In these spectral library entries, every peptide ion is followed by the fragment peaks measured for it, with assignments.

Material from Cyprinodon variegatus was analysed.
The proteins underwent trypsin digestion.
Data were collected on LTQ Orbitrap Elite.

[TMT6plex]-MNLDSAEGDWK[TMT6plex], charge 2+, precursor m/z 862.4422
120.0811 <23> 143.1178 <47> 143.1262 <22> 159.0916 <40>(immonium W) 173.1496 <63> 175.1566 <23> 186.1530 <49> 188.1595 <43> 229.1676 <34> 230.1700 <712>(whole tag)
251.2476 <782> 253.0793 <22> 253.2418 <755> 255.2487 <1000> 255.2608 <522> 257.2554 <375> 257.2679 <277> 261.2685 <270> 271.1771 <26> 288.2034 <60>
315.2600 <55> 333.2161 <85>(a1) 343.2549 <26> 358.2286 <43> 361.2102 <117>(b1) 376.2758 <84>(y1) 413.1898 <27> 426.6816 <27> 429.0889 <133> 447.2577 <27>(a2)
460.2491 <25> 475.2549 <113>(b2) 560.3400 <34>(a3) 562.3549 <197>(y2) 588.3389 <33>(b3) 599.7293 <23> 633.8656 <23> 683.3894 <26> 689.5955 <24> 703.3658 <171>(b4)
704.0279 <22> 734.4020 <61>(y4) 739.6199 <24> 757.8041 <25> 790.3973 <36>(b5) 833.4279 <38> 893.3578 <25> 904.3462 <28> 905.0853 <32> 990.4743 <55>(b7)
1010.1283 <45> 1041.9904 <32> 1111.4181 <31> 1162.5197 <78>(b9) 1202.7646 <34> 1250.6409 <34> 1261.2803 <39> 1277.9860 <33> 1375.5764 <41> 1451.6685 <36>
1467.5789 <41> 1478.1526 <40> 1569.7422 <56> 1705.8872 <38>
P(correct): 99%

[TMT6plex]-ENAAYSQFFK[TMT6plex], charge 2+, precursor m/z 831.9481
110.0709 <29> 120.0806 <41>(immonium F) 136.0753 <42>(immonium Y) 173.1497 <36> 175.1558 <22> 186.1526 <41> 188.1595 <35> 230.1704 <550>(whole tag) 248.5922 <21> 251.2478 <503>
253.2415 <494> 255.2481 <1000> 255.2611 <425> 257.1237 <31>(NAA internal) 257.2551 <571> 257.2675 <296> 261.2684 <271> 301.2439 <27> 313.2436 <29> 331.2180 <66>(a1)
345.1961 <27> 359.2126 <131>(b1) 376.2750 <162>(y1) 379.5222 <22> 429.0887 <159> 443.2800 <31> 473.2563 <118>(b2) 516.3000 <154>(a3) 516.3328 <22> 523.3444 <71>(y2)
544.2931 <119>(b3) 544.3267 <29> 587.3329 <36>(a4) 601.3330 <21> 612.3484 <21> 615.3292 <162>(b4) 617.4034 <23> 641.9877 <22> 670.4119 <58>(y3) 750.3948 <33>(a5)
778.3888 <100>(b5) 837.4299 <23>(a6) 861.0695 <23> 865.4200 <53>(b6) 873.1116 <26> 877.5756 <27> 882.4478 <40> 885.4935 <52>(y5) 922.2742 <25> 931.2050 <23>
965.4785 <46> 993.4700 <65>(b7) 1052.5045 <26> 1119.5912 <39>(y7) 1140.5398 <29>(b8) 1174.5640 <31> 1231.7411 <30> 1305.6567 <36> 1435.7534 <31> 1467.2915 <27>
1496.3818 <29> 1514.0741 <33> 1533.7773 <29> 1568.5405 <32>
P(correct): 99%

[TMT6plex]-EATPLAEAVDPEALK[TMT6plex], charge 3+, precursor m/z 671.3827
199.1082 <126> 201.0878 <87> 206.2307 <73> 227.1037 <189> 230.1701 <254>(whole tag) 251.2480 <283> 253.2422 <347> 255.2486 <355> 255.2616 <220> 262.3898 <78>
265.6354 <80> 282.1826 <74>(PLA internal) 298.1412 <85>(PEA internal) 299.3130 <72> 305.6740 <120> 314.6792 <240> 342.1306 <160>(DPE internal) 348.0310 <96> 359.2146 <135>(b1) 376.2765 <433>(y1)
416.9391 <80> 429.0897 <612> 430.2511 <188>(b2) 489.3595 <337>(y2) 498.7754 <82> 510.4774 <85> 513.2879 <183>(b3-H2O) 529.9377 <76> 531.2987 <1000>(b3) 542.3112 <79>
560.3983 <211>(y3) 566.0564 <84> 566.0909 <80> 632.9824 <110> 652.5283 <89> 669.3713 <96> 689.4407 <193>(y4) 700.1908 <81> 741.4353 <736>(b5) 746.9009 <92>
760.4719 <89> 786.4901 <645>(y5) 812.4702 <277>(b6) 828.7854 <99> 841.9581 <95> 915.9594 <171> 941.5124 <237>(b7) 1026.0980 <106> 1032.5308 <105> 1133.8574 <113>
1229.8025 <106> 1324.2056 <112> 1348.5073 <111> 1358.9753 <116> 1498.8674 <130> 1517.7810 <121> 1533.1068 <121> 1591.8967 <139> 1602.2975 <145> 1684.5348 <129>
1724.3171 <203> 1752.0466 <126> 1829.0342 <214> 1882.6855 <176>
P(correct): 99%

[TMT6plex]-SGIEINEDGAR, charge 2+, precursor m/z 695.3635
101.0710 <55> 102.0551 <49>(immonium E) 112.0872 <47>(immonium R-NH3) 115.0865 <35> 116.0706 <62> 143.1181 <35> 158.0924 <157>(y1-NH3) 171.1130 <39> 173.1499 <54> 175.1193 <422>(y1)
186.1529 <70> 188.1595 <41> 197.1288 <38> 215.1393 <35> 228.1345 <29> 230.1703 <443>(whole tag) 243.1343 <28> 244.0933 <57>(DGA internal) 246.1565 <32>(y2) 251.1028 <33>
251.2481 <617> 253.2417 <839> 255.2483 <921> 255.2614 <531> 257.2551 <271> 257.2679 <151> 261.2686 <186> 268.1405 <61> 286.1512 <105>(y3-NH3) 289.2068 <107>(a1)
300.1553 <48>(GIE internal) 303.1775 <1000>(y3) 317.2027 <101>(b1) 346.2298 <42>(a2) 359.1195 <27>(NED internal) 374.2239 <197>(b2) 387.1877 <40> 401.1782 <70>(y4-NH3) 418.2045 <153>(y4) 429.0891 <67>
457.2518 <73> 459.3134 <197>(a3) 487.3080 <276>(b3) 547.2471 <42>(y5) 588.3553 <127>(a4) 616.3505 <680>(b4) 644.2651 <85>(y6-NH3) 661.2891 <60>(y6) 729.4352 <136>(b5) 774.3739 <165>(y7)
843.4778 <112>(b6) 865.4673 <34> 903.4119 <68>(y8) 944.5149 <36> 1073.5231 <114>(y10) 1087.5459 <86>(b8) 1160.5459 <91> 1214.5677 <45> 1216.5725 <98> 1218.5610 <54>
1232.5834 <175> 1234.5951 <580> 1371.7086 <45> 1389.7166 <458>(p)
P(correct): 99%